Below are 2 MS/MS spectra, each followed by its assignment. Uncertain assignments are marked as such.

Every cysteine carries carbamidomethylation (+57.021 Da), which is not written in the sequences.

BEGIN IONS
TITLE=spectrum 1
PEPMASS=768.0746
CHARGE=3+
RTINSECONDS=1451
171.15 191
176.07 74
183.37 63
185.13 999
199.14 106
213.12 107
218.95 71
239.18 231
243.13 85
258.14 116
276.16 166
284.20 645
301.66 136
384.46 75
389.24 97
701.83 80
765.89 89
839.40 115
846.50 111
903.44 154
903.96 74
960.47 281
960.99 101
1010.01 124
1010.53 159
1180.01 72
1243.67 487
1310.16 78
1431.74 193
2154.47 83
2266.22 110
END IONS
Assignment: LAVVNGAM[+15.9949]VSTPHYSSGLLIEK [probable]
PTMs: oxidation on M8 | Bonds covered: 9 of 21 | Taxon: Mus musculus | Observed mass: 2301.202 Da
Ions assigned: 171.15: internal VV-CO, 185.13: b2, 199.14: internal VV, 243.13: internal IE, 258.14: y2-H2O, 276.16: y2, 284.20: b3, 389.24: y3, 846.50: y8, 903.44: y17^2, 960.47: y18^2, 1010.01: y19^2, 1243.67: y11, 1431.74: y13

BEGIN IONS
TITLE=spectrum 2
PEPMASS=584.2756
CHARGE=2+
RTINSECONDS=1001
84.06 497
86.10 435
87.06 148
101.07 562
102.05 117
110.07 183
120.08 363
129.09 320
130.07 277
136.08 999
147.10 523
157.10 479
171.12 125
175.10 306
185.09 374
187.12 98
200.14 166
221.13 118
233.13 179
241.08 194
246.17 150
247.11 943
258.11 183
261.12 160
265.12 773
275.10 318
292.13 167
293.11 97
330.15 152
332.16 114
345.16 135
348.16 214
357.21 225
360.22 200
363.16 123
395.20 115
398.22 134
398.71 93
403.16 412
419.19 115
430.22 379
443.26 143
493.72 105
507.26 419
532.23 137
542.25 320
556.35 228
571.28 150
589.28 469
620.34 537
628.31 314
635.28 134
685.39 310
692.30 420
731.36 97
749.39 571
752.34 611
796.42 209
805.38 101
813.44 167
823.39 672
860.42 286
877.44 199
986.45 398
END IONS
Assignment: FTNIGPDTM[+15.9949]R [possible]
Observed mass: 1166.537 Da
Ions assigned: 86.10: L/I immonium, 87.06: N immonium, 120.08: F immonium, 221.13: a2, 345.16: b3-H2O, 363.16: b3, 571.28: y5-CH4SO, 628.31: y6-CH4SO, 635.28: y5, 692.30: y6, 805.38: y7

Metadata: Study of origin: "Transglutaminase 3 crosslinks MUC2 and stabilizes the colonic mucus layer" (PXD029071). Species sampled: Mus musculus. Digestion enzyme: trypsin. Instrument of acquisition: Q Exactive HF.